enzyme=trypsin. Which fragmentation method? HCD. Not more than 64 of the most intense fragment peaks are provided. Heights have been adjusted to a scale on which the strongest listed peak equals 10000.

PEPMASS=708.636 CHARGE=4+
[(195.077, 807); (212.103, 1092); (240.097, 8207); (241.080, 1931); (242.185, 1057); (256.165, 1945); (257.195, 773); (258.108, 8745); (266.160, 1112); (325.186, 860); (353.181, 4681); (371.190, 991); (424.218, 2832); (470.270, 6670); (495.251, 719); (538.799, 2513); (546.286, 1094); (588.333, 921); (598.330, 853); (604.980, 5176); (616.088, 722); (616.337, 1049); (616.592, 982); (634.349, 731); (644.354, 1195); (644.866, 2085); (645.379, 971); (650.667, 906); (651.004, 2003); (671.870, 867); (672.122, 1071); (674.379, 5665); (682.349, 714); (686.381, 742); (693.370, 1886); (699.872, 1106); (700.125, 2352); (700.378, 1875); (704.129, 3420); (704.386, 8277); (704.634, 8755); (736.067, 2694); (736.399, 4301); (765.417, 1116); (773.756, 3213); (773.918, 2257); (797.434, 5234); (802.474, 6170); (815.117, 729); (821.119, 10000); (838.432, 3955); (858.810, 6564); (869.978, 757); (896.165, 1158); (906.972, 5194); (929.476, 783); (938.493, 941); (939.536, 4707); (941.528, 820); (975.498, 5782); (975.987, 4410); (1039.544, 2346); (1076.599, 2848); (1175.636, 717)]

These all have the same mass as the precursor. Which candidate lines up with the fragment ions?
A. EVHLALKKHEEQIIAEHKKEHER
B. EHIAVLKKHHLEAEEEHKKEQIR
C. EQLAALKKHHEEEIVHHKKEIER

Candidate C, EQLAALKKHHEEEIVHHKKEIER.

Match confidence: 0.99
Annotated peaks: 821.119 [y20^3+]; 704.634 [precursor-17^4+ M+1]; 258.108 [b2]; 704.386 [precursor-17^4+]; 240.097 [b2-18]; 470.270 [y7^2+]; 858.810 [y21^3+]; 802.474 [y6]; 975.498 [y15^2+]; 674.379 [y5]; 797.434 [y19^3+]; 906.972 [y14^2+]; 604.980 [y14^3+]; 939.536 [y7]; 353.181 [b3-18]; 736.399 [y17^3+ M+1]; 838.432 [y13^2+]; 704.129 [precursor-18^4+]; 773.756 [y18^3+]; 1076.599 [y8]; 424.218 [b4-18]; 736.067 [y17^3+]; 538.799 [y8^2+]; 1039.544 [y16^2+]; 773.918 [y12^2+]; 651.004 [y15^3+ M+1]; 256.165 [int LAA]; 241.080 [b2-17]; 693.370 [y16^3+]; 266.160 [int KH]; 546.286 [y4]; 242.185 [int LK]; 616.337 [y20^4+ M+1]; 371.190 [b3]; 616.592 [y20^4+ M+2]; 938.493 [b16-17^2+]; 588.333 [y9^2+]; 650.667 [y15^3+]; 257.195 [int KK]; 634.349 [b11-18^2+]; 616.088 [y20^4+]; 495.251 [b5-18]